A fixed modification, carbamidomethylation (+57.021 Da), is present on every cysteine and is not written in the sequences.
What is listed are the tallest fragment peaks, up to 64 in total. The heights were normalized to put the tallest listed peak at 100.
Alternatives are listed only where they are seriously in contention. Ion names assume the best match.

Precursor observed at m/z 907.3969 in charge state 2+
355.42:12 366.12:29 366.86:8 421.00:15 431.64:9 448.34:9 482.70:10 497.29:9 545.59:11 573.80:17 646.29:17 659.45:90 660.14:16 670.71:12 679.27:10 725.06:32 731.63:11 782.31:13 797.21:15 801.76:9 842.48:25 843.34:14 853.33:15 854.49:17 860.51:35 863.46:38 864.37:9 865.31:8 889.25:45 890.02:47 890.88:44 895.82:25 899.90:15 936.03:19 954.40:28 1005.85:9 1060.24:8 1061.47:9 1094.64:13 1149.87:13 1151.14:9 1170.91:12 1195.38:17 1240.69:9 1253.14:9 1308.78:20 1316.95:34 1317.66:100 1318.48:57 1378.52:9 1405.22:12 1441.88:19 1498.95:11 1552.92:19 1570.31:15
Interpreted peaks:
860.51	y8+
1317.66	y12+
659.45	y12++
725.06	y13++
782.31	y14++
366.12	b3+
497.29	b4+
954.40	b8+
842.48	y8-H2O+
843.34	y8-H2O+ isotope
1318.48	y12+ isotope
What it could be:
#1 SYDMPCTVESASLEPK 0.99
PTMs: only the fixed ones | Molecular formula: C76H120N18O29S2 | Calculated mass: 1812.7910 Da | Matched intensity: 38% | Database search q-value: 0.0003 | Neutral mass: 1812.779 Da | Residues whose order the peaks leave open: S1-Y2, P5-V8, E9-K16

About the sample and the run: Sample source (organism): Oryza sativa. Recorded for this sample: material: undifferentiated cultured cells; extract: tryptic digest; fraction: IEF fraction 1. The protease here was trypsin. Run on LTQ Orbitrap. Fragment tolerance: 0.5 m/z.